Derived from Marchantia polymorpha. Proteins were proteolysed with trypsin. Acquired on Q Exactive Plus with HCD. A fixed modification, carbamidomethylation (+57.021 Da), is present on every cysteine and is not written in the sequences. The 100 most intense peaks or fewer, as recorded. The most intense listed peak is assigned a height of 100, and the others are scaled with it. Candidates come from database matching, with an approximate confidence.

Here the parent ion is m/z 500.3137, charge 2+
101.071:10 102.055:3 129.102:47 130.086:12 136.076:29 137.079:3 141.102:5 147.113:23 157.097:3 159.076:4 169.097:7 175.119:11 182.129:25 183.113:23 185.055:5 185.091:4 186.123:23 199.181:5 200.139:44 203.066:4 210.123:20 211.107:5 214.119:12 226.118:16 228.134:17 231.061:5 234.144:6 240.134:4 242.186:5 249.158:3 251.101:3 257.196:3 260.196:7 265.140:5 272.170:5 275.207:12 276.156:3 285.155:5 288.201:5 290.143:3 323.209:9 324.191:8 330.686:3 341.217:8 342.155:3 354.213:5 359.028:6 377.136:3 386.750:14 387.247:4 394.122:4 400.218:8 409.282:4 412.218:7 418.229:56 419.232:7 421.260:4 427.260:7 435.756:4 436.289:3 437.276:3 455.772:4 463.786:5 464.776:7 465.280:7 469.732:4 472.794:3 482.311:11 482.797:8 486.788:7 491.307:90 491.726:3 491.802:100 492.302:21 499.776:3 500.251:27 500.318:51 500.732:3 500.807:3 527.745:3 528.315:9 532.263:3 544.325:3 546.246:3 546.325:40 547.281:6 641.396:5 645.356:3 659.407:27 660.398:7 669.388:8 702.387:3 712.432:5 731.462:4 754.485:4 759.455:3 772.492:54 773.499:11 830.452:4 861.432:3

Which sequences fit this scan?
QVLIKPSSK
Confidence: almost certain

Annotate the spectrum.
a1 (101.071), y1-H2O (129.102), y1-NH3 (130.086), y1 (147.113), internal-PS-CO (157.097), internal-PS (185.091), a2 (200.139), b2-H2O (210.123), b2-NH3 (211.107), b2 (228.134), y2 (234.144), internal-IK (242.186), b3-H2O (323.209), b3-NH3 (324.191), b3 (341.217), y7^2+ (386.750), y7^2+ 13C (387.247), y4-H2O (400.218), y4 (418.229), y4 13C (419.232), b8^2+ (427.260), b4-NH3 (437.276), p-H2O^2+ (491.307), p-NH3^2+ (491.802), p-NH3^2+ 13C (492.302), y5-H2O (528.315), y5 (546.325), y6-H2O (641.396), y6 (659.407), y7-H2O (754.485), y7 (772.492), y7 13C (773.499)